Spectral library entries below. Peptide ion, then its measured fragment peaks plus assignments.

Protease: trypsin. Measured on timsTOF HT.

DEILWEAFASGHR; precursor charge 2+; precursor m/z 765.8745
  288.8551:8
  312.1818:6 y2
  313.1415:4
  330.1714:6 a3
  358.1611:21 b3
  373.1560:4
  418.1607:4
  456.2293:15 y4
  459.7635:6
  471.2454:25 b4
  526.2759:7
  527.2624:15 y5
  542.2797:4
  578.2939:5 y10-H2O++
  583.3496:7
  643.8402:10 y11++
  657.3099:7 y6-NH3
  674.3424:13 y6
  710.0748:4
  721.3223:4
  745.3766:44 y7
  786.3677:5 b6
  874.4085:20
  874.4230:28 y8
  1060.4978:36 y9
  1173.5793:13 y10
  1530.7404:100 precursor
Estimated probability: 99%

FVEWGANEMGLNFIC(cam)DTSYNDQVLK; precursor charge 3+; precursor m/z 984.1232
  359.2640:8 y3
  376.1855:9 b3
  487.3202:10 y4
  530.2711:6
  534.2714:9 y9++
  561.7339:6
  602.3528:10 y5
  618.2804:17
  686.3219:6
  690.3175:25
  690.3254:27 b6
  698.3428:7
  716.3857:38 y6
  717.3653:8
  717.4116:6
  728.3446:24 y12++
  734.3361:8
  749.3575:7
  804.3683:7 b7
  805.3851:14
  860.3839:12
  879.4520:84 y7
  915.4540:6 y15++
  916.4274:7
  933.3991:15
  933.4147:11 b8
  944.4496:7
  944.4650:8
  966.4927:10 y8
  967.4833:25
  973.1047:7
  978.1165:26 precursor-H2O+++
  982.4670:12
  1008.4656:12
  1015.4438:9
  1018.9387:8
  1036.4711:7
  1056.5417:18
  1064.4525:10 b9
  1067.5352:6 y9
  1109.0005:9
  1178.4613:6
  1182.5619:9 y10
  1182.5782:14
  1234.5414:13 b11
  1324.6003:13 y11-H2O
  1342.5964:20 y11
  1342.6012:60
  1343.5883:27 y23-H2O++
  1347.0376:8
  1348.5773:9
  1348.6046:27 b12
  1451.6415:9
  1456.6813:17
  1477.6387:11 b13-H2O
  1495.6570:8
  1495.6676:100 b13
  1497.6647:40
  1498.7719:11
  1563.7372:12
  1590.7191:7 b14-H2O
  1602.7520:16 y13
  1608.7449:82 b14
  1608.7640:26
  1716.7877:33 y14
  1717.7661:22
  1753.7478:8
  1768.7828:23 b15
  1883.8165:8 b16
  1886.9026:23 y16
  1894.8523:23
  1965.7363:8
  1966.8643:13 b17-H2O
  1984.8627:37 b17
  1993.9135:7
  2017.9326:19 y17
  2037.8496:8
  2045.8795:8
  2053.8633:24 b18-H2O
  2089.9849:9
  2123.0852:9
  2146.9729:10 y18
  2216.9448:7 b19-H2O
  2261.0176:14 y19
  2353.0728:8
  2372.0383:6 y21-NH3
  2389.0945:14 y21
  2390.0642:9
  2574.1628:34
  2687.1816:13 y23-NH3
  2691.1370:10 b23
  2694.1321:6
  2767.3748:16
  2916.3367:19
  2931.3169:95
  2947.4751:12
  2949.3403:47
  2951.5938:7
  2954.2417:8
  2954.2917:6
Estimated probability: 99%

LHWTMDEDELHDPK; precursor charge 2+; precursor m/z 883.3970
  244.1690:5 y2
  251.1518:4 b2
  336.1892:3
  359.1917:3 y3
  409.1869:3
  435.2668:3
  437.2292:3 b3
  496.2226:3
  538.2814:3 b4
  757.3459:3
  758.3226:4 y12++
  759.2781:4
  761.8196:9 b12++
  771.8516:3
  781.4010:3
  826.8576:3 y13++
  853.4114:3 y7
  854.9323:3
  866.3815:4
  874.3684:3
  1765.7933:100 precursor
  1765.9332:23
Estimated probability: 99%

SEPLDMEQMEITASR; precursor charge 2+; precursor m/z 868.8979
  326.1665:3
  434.2373:10 y4
  547.3173:4 y5
  586.2520:4 int. PLDME
  594.2367:2
  628.2925:6
  676.3607:7 y6
  683.3085:3
  699.3265:7
  703.2919:2
  724.2957:3
  726.3063:2
  729.3169:4
  741.3143:2
  744.3077:2
  747.0107:3
  755.3424:3
  778.3792:2
  781.3667:4
  795.3612:2
  798.3967:6
  802.3423:2 b7
  807.3955:7 y7
  807.4125:4
  825.3468:2
  847.9442:2
  859.9302:2
  893.4095:2
  909.3895:2
  935.4558:2 y8
  941.3768:5
  981.4587:3
  995.4178:2
  1064.5096:4 y9
  1195.5397:2 y10
  1242.5417:3
  1345.5776:5
  1520.7112:100 y13
  1700.7546:7
  1716.7783:10
  1717.6902:5
  1717.7401:5
  1719.7655:4
  1737.7053:2
  1739.8311:5
Estimated probability: 99%

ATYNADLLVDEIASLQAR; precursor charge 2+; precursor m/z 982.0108
  288.1191:4
  417.1952:6
  487.2993:4 y4
  521.2339:7 b5
  574.3317:10 y5
  616.3154:5
  618.2527:4 b6-H2O
  619.2393:6 b6-NH3
  637.2617:5
  645.3668:22 y6
  732.3206:8 b7-NH3
  749.3508:19 b7
  752.4288:4
  802.3829:5
  845.4037:10 b8-NH3
  862.4280:16 b8
  887.4920:7 y8
  887.5220:4
  895.9681:5 y16++
  897.4277:4
  933.9158:4
  945.4490:3
  957.2870:5
  961.5138:8 b9
  964.1506:5
  965.4738:4
  973.0030:5 precursor-H2O++
  1002.5204:23 y9
  1031.2938:4
  1101.5823:23 y10
  1127.5221:5
  1214.6776:8 y11
  1300.6681:5
  1738.8593:4
  1808.9711:9
  1946.1094:5
  1947.0247:14
  1964.0469:100
  1964.9001:6
  1964.9508:18
Estimated probability: 99%

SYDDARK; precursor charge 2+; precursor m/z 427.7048
  223.1048:1
  223.1089:5 a2
  246.1559:2
  251.1017:1 b2
  279.0968:2 int. YD
  302.6570:3 y5++
  303.2145:1 y2
  361.1783:1
  361.1879:1
  374.2524:18 y3
  384.1867:15 y6++
  458.1946:2
  471.2700:2 y4-H2O
  476.2086:13
  489.2781:20 y4
  586.2928:7 y5-H2O
  587.2736:2 y5-NH3
  587.2850:3
  587.3040:1
  589.2814:1
  604.3064:100 y5
  605.3004:10
  614.2889:2
  622.2443:1
  639.2720:3
  726.3099:2
  749.3463:1
  767.3689:11 y6
  777.3251:1
  777.3479:1
  854.4019:46 precursor
Estimated probability: 99%